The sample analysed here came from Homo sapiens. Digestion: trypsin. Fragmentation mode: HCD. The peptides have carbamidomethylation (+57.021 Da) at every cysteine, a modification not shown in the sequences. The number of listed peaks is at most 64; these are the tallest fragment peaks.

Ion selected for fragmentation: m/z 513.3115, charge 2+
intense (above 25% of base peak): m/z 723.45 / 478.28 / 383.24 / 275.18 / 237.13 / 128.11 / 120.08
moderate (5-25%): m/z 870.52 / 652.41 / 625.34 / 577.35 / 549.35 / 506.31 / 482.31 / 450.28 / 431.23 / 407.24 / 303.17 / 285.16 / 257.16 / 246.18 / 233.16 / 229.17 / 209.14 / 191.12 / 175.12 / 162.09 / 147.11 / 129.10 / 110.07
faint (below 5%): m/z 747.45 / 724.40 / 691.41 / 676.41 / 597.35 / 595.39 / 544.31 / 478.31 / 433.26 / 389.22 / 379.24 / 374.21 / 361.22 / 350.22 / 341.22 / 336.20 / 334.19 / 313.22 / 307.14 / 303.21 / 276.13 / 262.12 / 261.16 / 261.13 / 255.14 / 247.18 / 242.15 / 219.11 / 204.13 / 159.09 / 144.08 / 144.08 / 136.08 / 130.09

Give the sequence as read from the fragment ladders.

Precursor: m/z 513.3115; charge: 2+; neutral mass: 1024.608 Da.

In the y series, reading runs from the C-terminus and begins at water plus a proton (19.018):
y1 147.11: +128.09 = K
y2 246.18: +99.07 = V
y3 383.24: +137.06 = H
y4 482.31: +99.07 = V
y5 595.39: +113.08 = L/I
y6 652.41: +57.02 = G
y7 723.45: +71.04 = A
y8 870.52: +147.07 = F
Interval from the last y ion to the full peptide (MH+): 155.10 = L/I with the terminal +42.01

b ladder, starting at 1.007 for a proton, read from the N-terminus:
b(n) 303.17: +302.16 = unidentified residues
b(n) 374.21: +71.04 = A
b(n) 431.23: +57.02 = G
b(n) 544.31: +113.08 = L/I

Matched to [Acetyl]-LFAGLVHVK, 1024.607 Da calc. Caveat: nothing in these steps tells L from I.

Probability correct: 0.99
Annotation: 147.11 is y1 | 246.18 is y2 | 383.24 is y3 | 482.31 is y4 | 595.39 is y5 | 652.41 is y6 | 723.45 is y7 | 870.52 is y8 | 303.17 is b2 | 374.21 is b3 | 431.23 is b4 | 544.31 is b5 | 129.10 is y1-H2O | 130.09 is y1-NH3 | 285.16 is b2-H2O | 128.11 is a1 | 275.18 is a2 | 191.12 is int. FA-CO | 209.14 is int. VH-CO | 219.11 is int. FA | 237.13 is int. VH | 242.15 is int. AGL | 276.13 is int. FAG | 336.20 is int. VHV | 341.22 is int. AGLV | 350.22 is int. LVH | 389.22 is int. FAGL | 407.24 is int. GLVH | 110.07 is Imm-H | 120.08 is Imm-F